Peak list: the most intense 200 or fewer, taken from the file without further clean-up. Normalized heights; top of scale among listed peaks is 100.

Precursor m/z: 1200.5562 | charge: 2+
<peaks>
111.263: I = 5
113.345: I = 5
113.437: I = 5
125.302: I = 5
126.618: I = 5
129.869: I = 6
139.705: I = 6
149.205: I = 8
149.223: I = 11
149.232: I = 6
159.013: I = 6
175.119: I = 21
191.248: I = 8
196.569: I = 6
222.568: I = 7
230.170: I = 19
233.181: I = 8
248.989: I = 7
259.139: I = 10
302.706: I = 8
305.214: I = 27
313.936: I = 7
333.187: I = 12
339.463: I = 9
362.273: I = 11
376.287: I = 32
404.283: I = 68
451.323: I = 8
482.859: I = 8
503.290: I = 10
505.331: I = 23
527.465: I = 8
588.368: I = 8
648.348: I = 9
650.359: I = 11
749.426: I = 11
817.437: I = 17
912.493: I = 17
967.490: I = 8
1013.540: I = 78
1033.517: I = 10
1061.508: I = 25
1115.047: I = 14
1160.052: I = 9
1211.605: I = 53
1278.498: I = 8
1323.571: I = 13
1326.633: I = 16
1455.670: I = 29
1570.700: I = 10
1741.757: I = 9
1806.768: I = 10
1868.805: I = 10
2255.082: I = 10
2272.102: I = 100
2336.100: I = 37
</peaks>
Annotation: 175.12 = y1, 259.14 = y2-17, 305.21 = whole tag, 333.19 = y3, 376.29 = a1, 404.28 = b1, 503.29 = y5, 505.33 = b2, 588.37 = b3-64, 650.36 = y6, 749.43 = y7, 817.44 = b5-64, 912.49 = y8, 1013.54 = y9, 1061.51 = b7-64, 1211.61 = y11-64, 1323.57 = b9-64, 1326.63 = y12-64, 1455.67 = y13-64, 1570.70 = y14-64
ID: (+304.21)-VTM(+15.99)NDEDM(+15.99)DTYVFAVGTR
Conf.: near certain, 99%
Runners-up: none
PTMs: a TMTpro tag on the N-terminus, oxidation on M3 and oxidation on M8 | Chemical formula: C95[13C]7H159N23[15N]2O37S2 | Monoisotopic mass: 2399.0946 Da | Explained intensity: 54% | Backbone bonds with an ion: 9 of 17 | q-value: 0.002 | Protein match: PAT complex subunit CCDC47 (Ccdc47, Q9D024) | Position in protein: 249-266 | Organism: Mus musculus | Observed mass: 2399.098 Da

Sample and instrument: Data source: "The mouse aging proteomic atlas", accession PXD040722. Biological source: Mus musculus. Sample conditions: strain: C57BL/6J; genotype: wild type; mixed in run: ages 6, 15, 24 and 30 months. Digested with trypsin. Spectra were acquired on Orbitrap Fusion Lumos.